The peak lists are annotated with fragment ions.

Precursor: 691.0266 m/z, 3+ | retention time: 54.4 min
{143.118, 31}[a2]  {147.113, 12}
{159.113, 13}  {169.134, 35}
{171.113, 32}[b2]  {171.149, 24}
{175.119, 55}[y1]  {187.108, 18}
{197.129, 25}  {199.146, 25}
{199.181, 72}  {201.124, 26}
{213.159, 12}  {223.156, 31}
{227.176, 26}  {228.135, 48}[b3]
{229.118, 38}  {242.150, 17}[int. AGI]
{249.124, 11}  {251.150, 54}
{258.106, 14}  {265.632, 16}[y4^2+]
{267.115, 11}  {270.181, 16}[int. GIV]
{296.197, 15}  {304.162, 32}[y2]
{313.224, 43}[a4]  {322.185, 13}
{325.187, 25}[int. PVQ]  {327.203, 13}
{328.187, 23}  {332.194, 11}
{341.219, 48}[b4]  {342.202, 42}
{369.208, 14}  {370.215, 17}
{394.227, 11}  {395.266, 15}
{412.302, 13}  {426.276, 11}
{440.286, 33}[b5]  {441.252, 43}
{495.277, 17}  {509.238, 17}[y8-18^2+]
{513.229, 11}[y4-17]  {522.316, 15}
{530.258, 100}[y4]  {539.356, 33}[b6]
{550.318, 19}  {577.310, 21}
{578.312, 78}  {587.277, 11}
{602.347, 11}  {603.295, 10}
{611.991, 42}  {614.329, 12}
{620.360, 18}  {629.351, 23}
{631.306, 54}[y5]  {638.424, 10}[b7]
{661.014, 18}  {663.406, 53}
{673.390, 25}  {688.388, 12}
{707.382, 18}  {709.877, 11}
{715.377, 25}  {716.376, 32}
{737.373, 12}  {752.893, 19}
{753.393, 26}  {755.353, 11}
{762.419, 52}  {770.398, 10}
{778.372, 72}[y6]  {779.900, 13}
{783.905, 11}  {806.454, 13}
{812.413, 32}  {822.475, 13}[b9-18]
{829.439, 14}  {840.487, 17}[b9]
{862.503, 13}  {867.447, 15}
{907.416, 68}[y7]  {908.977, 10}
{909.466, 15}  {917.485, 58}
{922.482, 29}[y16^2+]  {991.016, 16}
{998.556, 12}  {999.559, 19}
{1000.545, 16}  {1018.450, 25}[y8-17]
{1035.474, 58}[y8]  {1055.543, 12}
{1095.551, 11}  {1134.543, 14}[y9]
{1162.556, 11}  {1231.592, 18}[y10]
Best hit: VAGIVVVDSPVQEFTPEER (99%)
Calculated mass: 2070.0633 Da | Precursor mass error: -2.6 ppm | Share of listed intensity explained: 37% | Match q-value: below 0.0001 | Precursor neutral mass: 2070.058 Da

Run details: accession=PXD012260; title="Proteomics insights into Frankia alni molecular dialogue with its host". Species sampled: Frankia alni ACN14a. Conditions of this sample: strain: ACN14a. Proteolytic enzyme: trypsin. Which instrument? Q Exactive.